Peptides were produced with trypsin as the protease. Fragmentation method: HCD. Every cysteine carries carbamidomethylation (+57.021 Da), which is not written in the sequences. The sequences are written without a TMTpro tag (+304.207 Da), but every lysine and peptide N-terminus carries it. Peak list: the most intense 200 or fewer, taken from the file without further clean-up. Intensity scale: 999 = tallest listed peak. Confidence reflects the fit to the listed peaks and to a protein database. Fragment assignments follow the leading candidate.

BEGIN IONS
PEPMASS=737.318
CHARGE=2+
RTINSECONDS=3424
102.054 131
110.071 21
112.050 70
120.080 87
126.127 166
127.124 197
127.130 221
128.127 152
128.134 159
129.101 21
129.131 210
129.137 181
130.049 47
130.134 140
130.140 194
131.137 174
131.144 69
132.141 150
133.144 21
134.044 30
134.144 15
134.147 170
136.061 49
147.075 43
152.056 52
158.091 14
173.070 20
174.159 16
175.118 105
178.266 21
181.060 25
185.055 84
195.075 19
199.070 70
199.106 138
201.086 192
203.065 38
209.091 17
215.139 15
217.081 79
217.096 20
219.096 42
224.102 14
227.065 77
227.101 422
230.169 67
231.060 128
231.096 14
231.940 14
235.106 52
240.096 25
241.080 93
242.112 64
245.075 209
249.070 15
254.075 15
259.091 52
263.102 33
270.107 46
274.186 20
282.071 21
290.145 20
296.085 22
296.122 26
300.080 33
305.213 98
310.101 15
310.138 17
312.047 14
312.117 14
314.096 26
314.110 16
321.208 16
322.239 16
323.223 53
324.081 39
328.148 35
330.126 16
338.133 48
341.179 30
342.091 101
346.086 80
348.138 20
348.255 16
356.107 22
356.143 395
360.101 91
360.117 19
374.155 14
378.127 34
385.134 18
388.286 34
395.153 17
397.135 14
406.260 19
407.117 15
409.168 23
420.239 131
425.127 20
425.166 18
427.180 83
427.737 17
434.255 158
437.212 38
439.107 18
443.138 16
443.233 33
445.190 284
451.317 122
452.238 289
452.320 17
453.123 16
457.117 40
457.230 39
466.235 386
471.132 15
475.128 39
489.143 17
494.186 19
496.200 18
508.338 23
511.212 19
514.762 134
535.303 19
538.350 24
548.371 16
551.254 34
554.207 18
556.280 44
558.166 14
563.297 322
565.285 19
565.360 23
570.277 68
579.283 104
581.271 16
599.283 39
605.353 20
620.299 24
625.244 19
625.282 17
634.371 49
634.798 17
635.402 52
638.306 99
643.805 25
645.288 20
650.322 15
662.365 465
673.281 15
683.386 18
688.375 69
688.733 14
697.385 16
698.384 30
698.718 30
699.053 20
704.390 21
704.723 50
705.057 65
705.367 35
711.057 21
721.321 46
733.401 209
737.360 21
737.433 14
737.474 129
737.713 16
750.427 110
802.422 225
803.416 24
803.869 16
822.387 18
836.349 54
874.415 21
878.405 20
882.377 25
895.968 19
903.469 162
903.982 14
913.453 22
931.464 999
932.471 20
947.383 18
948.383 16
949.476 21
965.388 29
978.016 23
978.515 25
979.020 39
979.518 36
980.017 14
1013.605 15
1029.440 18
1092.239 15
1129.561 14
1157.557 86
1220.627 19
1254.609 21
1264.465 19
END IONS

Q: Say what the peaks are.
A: 219.096 = y2, 348.138 = y3, 445.190 = y4, 434.255 = b1, 563.297 = b2, 662.365 = b3, 733.401 = b4, 1029.440 = b6, 201.086 = y2-H2O, 330.126 = y3-H2O, 427.180 = y4-H2O, 802.422 = b5-H3PO4, 931.464 = b6-H3PO4, 1157.557 = b8-H3PO4, 406.260 = a1, 535.303 = a2, 634.371 = a3, 338.133 = internal EPE-H2O, 356.143 = internal EPE, 102.054 = imm(E), 305.213 = tag ion, 126.127 = reporter, 127.124 = reporter, 127.130 = reporter, 128.127 = reporter, 128.134 = reporter, 129.131 = reporter, 129.137 = reporter, 130.134 = reporter, 130.140 = reporter, 131.137 = reporter, 131.144 = reporter, 132.141 = reporter, 133.144 = reporter, 134.144 = reporter, 134.147 = reporter, 932.471 = b6-H3PO4 iso1

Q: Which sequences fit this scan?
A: EEVAS[+79.9663]EPEEA
Certainty: 99%

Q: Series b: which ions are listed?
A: b1, b2, b3, b4 and b6.

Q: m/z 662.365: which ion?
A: m/z 662.365: b3, the first 3 residues (EEV), charge 1+.